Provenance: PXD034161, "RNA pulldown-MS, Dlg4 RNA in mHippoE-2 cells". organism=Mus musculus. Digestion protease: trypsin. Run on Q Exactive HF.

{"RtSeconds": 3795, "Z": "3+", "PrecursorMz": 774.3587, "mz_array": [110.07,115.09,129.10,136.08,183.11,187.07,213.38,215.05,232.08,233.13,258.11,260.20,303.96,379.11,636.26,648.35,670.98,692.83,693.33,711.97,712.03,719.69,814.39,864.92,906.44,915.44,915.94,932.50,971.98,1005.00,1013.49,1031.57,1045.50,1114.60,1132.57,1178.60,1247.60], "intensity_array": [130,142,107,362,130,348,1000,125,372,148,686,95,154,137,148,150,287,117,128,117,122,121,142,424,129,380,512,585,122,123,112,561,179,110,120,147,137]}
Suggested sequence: AC[+57.0215]M[+15.9949]LTTATAHDGDVNVISWSR (highly likely, 90%)
PTMs: carbamidomethylation on C2 and oxidation on M3 | Chemical formula: C96H153N29O34S2 | Calculated monoisotopic mass: 2320.0576 Da | Precursor error: -1.4 ppm | Intensity explained: 37% | Bonds covered: 9 of 20 | Source protein: Glutamate-rich WD repeat-containing protein 1 (Grwd1, Q810D6) | Protein positions: 298-318 | Precursor neutral mass: 2320.054 Da
Peak identities: {"imm. H": 110.07, "b(2)": 232.08, "b(3)": 379.11, "y(5)": 648.35, "y(12)(2+)": 692.83, "y(12)(2+) 13C": 693.33, "y(15)(2+)": 814.39, "y(16)(2+)": 864.92, "y(17)-H2O(2+)": 906.44, "y(17)(2+)": 915.44, "y(17)(2+) 13C": 915.94, "y(18)(2+)": 971.98, "y(19)-CH4SO(2+)": 1013.49, "y(19)(2+)": 1045.50, "y(10)": 1132.57, "y(11)": 1247.60}
Probable second peptide in the scan: DAALM[+15.9949]VTNDGATILK, 2+, precursor 774.90. Ions: b(2) 187.07, b(3) 258.11, y(2) 260.20, y(9) 932.50, y(10) 1031.57, y(11) 1178.60